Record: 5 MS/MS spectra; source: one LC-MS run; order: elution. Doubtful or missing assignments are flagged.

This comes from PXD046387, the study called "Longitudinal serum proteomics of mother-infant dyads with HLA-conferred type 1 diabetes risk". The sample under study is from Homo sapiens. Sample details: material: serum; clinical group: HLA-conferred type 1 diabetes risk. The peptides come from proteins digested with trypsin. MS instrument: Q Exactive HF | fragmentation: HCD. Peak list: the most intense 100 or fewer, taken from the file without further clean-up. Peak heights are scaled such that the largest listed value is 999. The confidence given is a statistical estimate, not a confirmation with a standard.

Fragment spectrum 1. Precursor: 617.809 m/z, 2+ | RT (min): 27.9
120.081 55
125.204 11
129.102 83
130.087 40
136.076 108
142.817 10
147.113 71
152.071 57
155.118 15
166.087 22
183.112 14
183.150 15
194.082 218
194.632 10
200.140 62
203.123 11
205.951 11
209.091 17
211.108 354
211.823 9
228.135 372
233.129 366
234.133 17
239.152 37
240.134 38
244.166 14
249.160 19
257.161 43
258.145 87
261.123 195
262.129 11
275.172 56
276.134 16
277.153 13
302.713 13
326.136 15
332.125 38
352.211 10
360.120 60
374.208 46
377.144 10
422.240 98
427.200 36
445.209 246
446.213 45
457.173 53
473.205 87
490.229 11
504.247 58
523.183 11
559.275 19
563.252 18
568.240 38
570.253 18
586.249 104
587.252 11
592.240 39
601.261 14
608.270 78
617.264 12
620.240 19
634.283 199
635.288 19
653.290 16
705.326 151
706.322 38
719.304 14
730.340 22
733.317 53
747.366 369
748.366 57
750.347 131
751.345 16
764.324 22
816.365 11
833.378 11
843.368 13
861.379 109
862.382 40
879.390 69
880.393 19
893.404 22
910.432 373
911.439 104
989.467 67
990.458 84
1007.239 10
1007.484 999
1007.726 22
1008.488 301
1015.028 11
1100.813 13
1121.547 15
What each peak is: 147.113 y1, 275.172 y2, 422.240 y3, 634.283 y5, 747.366 y6, 910.432 y7, 1007.484 y8, 504.247 y8²⁺, 228.135 b2, 129.102 y1-H2O, 130.087 y1-NH3, 257.161 y2-H2O, 258.145 y2-NH3, 730.340 y6-NH3, 893.404 y7-NH3, 989.467 y8-H2O, 990.458 y8-NH3, 559.275 y9-H2O²⁺, 211.108 b2-NH3, 200.140 a2, 233.129 PY-CO internal, 249.160 YL-CO internal, 261.123 PY internal, 276.134 FQ internal, 277.153 YL internal, 326.136 LD(-h2o)D internal, 360.120 D(-h2o)DF internal, 374.208 PYL internal, 473.205 LD(-h2o)DF internal, 586.249 PYLD(-h2o)D internal, 733.317 PYLD(-h2o)DF internal, 120.081 immonium F, 136.076 immonium Y, 234.133 PY-CO internal 13C, 262.129 PY internal 13C, 587.252 PYLD(-h2o)D internal 13C, 635.288 y5 13C, 748.366 y6 13C, 911.439 y7 13C, 1008.488 y8 13C
Candidate peptides:
1. VQPYLD(-h2o)DFQK: 45%
2. VQPYLDD(-h2o)FQK: 45%
The doubt is over which residue is modified.
Precursor neutral mass: 1233.603 Da

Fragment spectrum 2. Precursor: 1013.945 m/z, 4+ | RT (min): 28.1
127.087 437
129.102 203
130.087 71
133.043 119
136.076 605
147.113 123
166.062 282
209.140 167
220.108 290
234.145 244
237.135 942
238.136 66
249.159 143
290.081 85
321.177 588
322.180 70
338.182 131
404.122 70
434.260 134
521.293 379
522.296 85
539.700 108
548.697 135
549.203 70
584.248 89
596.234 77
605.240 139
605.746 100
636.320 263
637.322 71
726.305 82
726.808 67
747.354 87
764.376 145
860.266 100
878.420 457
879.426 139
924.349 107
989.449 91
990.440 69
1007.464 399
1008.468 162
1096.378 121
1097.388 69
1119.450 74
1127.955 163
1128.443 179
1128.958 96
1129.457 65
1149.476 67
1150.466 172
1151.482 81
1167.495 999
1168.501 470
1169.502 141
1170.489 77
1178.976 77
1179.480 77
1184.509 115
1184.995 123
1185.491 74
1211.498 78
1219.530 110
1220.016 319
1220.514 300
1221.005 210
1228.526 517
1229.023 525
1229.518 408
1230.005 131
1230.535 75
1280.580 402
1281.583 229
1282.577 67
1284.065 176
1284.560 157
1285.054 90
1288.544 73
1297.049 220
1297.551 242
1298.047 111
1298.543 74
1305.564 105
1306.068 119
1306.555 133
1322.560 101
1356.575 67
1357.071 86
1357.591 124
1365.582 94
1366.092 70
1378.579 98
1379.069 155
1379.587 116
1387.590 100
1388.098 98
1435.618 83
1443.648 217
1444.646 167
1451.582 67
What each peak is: no assignments
Candidate peptides: no reliable match
Precursor neutral mass: 4051.751 Da

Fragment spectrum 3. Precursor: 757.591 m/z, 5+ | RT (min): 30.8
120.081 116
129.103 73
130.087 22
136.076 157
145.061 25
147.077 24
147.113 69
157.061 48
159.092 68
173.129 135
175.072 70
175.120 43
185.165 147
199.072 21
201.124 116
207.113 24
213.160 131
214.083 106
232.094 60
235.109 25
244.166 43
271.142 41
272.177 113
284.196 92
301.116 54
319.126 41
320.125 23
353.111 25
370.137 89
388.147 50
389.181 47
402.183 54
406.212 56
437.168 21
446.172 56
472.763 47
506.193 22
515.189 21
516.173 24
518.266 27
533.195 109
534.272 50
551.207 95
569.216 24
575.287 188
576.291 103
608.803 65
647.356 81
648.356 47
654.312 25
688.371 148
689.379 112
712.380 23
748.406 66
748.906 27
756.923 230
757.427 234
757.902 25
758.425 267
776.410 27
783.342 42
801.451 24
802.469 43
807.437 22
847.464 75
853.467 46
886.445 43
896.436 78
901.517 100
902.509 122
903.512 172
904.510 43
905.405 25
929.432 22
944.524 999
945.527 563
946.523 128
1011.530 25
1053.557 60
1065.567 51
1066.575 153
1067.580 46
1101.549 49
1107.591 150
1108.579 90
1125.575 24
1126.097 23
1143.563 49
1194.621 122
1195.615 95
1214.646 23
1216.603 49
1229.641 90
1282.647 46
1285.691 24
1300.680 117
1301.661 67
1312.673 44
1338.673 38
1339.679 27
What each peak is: 175.120 y1, 886.445 y8, 1101.549 y10, 1214.646 y11, 1285.691 y12, 853.467 y16²⁺, 1125.575 y21²⁺, 406.212 y3-NH3, 944.524 y18-H2O²⁺, 1066.575 y20-NH3²⁺, 1194.621 b11-H2O, 272.177 a2, 284.196 VAL internal, 120.081 immonium F, 136.076 immonium Y, 159.092 immonium W, 1195.615 b11-H2O 13C
Candidate peptides:
1. WITKQQNAQGGFSSTQDTVVALHALSKYGAATFTR selected as M+1: 60%
Precursor neutral mass: 3782.919 Da (M+1 peak)

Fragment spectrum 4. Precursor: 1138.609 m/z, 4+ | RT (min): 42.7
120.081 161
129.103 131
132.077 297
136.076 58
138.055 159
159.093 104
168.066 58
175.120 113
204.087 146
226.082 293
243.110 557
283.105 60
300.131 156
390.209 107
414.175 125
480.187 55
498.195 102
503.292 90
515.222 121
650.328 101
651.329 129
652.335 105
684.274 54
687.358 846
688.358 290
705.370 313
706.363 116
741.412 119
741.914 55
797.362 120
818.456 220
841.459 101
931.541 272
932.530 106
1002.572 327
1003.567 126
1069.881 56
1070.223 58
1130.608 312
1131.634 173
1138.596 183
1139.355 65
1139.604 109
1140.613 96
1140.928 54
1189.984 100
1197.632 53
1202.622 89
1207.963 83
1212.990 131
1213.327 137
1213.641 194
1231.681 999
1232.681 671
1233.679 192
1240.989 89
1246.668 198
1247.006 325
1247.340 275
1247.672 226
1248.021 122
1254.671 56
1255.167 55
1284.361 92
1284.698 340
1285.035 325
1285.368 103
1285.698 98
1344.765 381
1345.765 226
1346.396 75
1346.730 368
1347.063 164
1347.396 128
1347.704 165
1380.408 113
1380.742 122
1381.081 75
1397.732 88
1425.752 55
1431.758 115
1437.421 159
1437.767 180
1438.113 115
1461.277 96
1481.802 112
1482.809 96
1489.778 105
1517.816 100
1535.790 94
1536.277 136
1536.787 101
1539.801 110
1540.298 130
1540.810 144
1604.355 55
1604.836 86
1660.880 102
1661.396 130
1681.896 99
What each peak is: 175.120 y1, 390.209 y3, 503.292 y4, 705.370 y5, 818.456 y6, 931.541 y7, 1002.572 y8, 1231.681 y10, 1344.765 y11, 1481.802 y12, 741.412 y12²⁺, 1681.896 y14, 841.459 y14²⁺, 1539.801 y26²⁺, 1212.990 y31³⁺, 1246.668 y32³⁺, 1284.361 y33³⁺, 1346.396 y34³⁺, 243.110 b2, 300.131 b3, 414.175 b4, 515.222 b5, 1535.790 b27²⁺, 1069.881 b28³⁺, 1660.880 b29²⁺, 687.358 y5-H2O, 226.082 b2-NH3, 283.105 b3-NH3, 498.195 b5-NH3, 684.274 b6-NH3, 797.362 b7-NH3, 1138.596 parent⁴⁺, 120.081 immonium F, 136.076 immonium Y, 159.093 immonium W, 688.358 y5-H2O 13C, 741.914 y12²⁺ 13C, 1003.567 y8 13C, 1070.223 b28³⁺ 13C, 1213.327 y31³⁺ 13C, 1232.681 y10 13C, 1233.679 y10 13C2, 1247.006 y32³⁺ 13C, 1247.340 y32³⁺ 13C2, 1247.672 y32³⁺ 13C3, 1284.698 y33³⁺ 13C, 1285.035 y33³⁺ 13C2, 1285.368 y33³⁺ 13C3, 1345.765 y11 13C, 1482.809 y12 13C, 1540.298 y26²⁺ 13C, 1540.810 y26²⁺ 13C2
Candidate peptides:
1. NQGNTWLTAFVLKTFAQARAYIFIDEAHITQALIW(ox)LSQR: 90%
Chemical formula: C211H320N56O57; Calculated monoisotopic mass: 4550.3863 Da; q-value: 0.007; Precursor neutral mass: 4550.407 Da; Stretches of unproven order: N1-Q2, A9-K13, T14-D25, E26-A27, T30-Q31, S37-Q38

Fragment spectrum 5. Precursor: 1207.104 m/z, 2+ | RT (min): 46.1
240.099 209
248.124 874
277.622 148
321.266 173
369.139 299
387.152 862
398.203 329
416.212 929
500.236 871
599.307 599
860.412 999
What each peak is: 248.124 y2, 416.212 y4, 387.152 b4, 500.236 b5, 599.307 b6, 860.412 b8, 398.203 y4-H2O, 240.099 b3-H2O, 369.139 b4-H2O
Candidate peptides:
1. (fo)-AGTELVNFLSYFVELGTQPATQ: 40%
Precursor neutral mass: 2412.193 Da